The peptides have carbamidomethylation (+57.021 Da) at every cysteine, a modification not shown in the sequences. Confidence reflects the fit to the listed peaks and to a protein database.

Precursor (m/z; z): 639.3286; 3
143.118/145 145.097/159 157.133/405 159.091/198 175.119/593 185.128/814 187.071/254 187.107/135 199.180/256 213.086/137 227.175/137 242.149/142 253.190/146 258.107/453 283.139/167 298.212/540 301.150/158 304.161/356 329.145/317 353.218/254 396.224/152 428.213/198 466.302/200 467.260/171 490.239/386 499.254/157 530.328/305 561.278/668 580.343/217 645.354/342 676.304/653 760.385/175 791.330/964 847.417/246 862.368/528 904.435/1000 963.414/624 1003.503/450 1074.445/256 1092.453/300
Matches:
1. LALISVGGIETADDAWER (confidence 99%)
PTMs: none
Chemical formula: C84H134N22O29
Error: -2.5 ppm
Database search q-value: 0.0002
Source protein: Dihydroorotate dehydrogenase (quinone) (pyrD, P9WHL1)
Order not shown by the fragments: L1-A2, I4-I9
Annotation:
791.33,y6
185.13,b2
561.28,y4
676.30,y5
963.41,y8
175.12,y1
298.21,b3
862.37,y7
157.13,a2
490.24,y3
304.16,y2
1092.45,y9
199.18,int(LI-CO)
1074.45,y9-H2O
159.09,immonium W
301.15,int(SVGG)
227.18,int(LI)
187.11,int(SV)
Likely co-fragmented peptide: ADAAVAAGADVVGSDDLIER [z=3] - b2 187.07, b3 258.11, b4 329.15, b5 428.21, b6 499.25, y4 530.33, y5 645.35, y6 760.39, y7 847.42, y8 904.44, y9 1003.50

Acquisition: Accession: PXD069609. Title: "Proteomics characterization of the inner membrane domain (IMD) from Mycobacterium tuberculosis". The sample under study is from Mycobacterium tuberculosis TBR27. Peptides were produced with trypsin as the protease. Data acquired on Q Exactive.